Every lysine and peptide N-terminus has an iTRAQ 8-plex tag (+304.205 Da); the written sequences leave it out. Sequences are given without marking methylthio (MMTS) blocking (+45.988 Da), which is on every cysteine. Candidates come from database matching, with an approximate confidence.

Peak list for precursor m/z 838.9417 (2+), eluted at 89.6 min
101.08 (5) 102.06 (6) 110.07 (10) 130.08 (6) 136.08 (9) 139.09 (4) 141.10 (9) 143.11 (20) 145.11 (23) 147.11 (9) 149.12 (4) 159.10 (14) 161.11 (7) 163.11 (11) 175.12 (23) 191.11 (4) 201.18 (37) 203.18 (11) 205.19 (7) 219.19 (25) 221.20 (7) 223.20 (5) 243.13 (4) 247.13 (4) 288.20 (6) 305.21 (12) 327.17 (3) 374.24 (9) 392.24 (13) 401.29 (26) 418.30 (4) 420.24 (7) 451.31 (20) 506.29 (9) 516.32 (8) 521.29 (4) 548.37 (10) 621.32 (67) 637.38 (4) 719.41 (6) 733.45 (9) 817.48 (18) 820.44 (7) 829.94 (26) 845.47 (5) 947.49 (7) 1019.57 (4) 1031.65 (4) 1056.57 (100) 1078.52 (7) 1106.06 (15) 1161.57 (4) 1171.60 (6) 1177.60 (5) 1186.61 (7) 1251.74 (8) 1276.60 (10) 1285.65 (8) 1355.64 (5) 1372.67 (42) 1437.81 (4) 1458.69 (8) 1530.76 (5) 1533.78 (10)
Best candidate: SNDPNSLEDILR [confident, 99%]
Chemical formula: C63[13C]7H117N20[15N]O26 | Theoretical neutral mass: 1675.8684 Da | Precursor mass error: +0.3 ppm | Bonds covered: 8 of 11 | Observed mass: 1675.869 Da
Interpreted peaks: {"y1": 175.12, "y2": 288.20, "cleaved tag": 305.21, "b1": 392.24, "y3": 401.29, "b2": 506.29, "y4": 516.32, "b3": 621.32, "prec-H2O++": 829.94, "y7": 845.47, "y9": 1056.57, "b8": 1161.57, "y10": 1171.60, "b9": 1276.60, "y11": 1285.65, "b10-NH3": 1372.67}

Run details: The study covers Lupinus albus and Lupinus mutabilis. The sample: material: embryonic axes; time: 96 h in vitro culture; medium: Heller medium. The protein sample was treated with trypsin for digestion. Spectra from Q Exactive.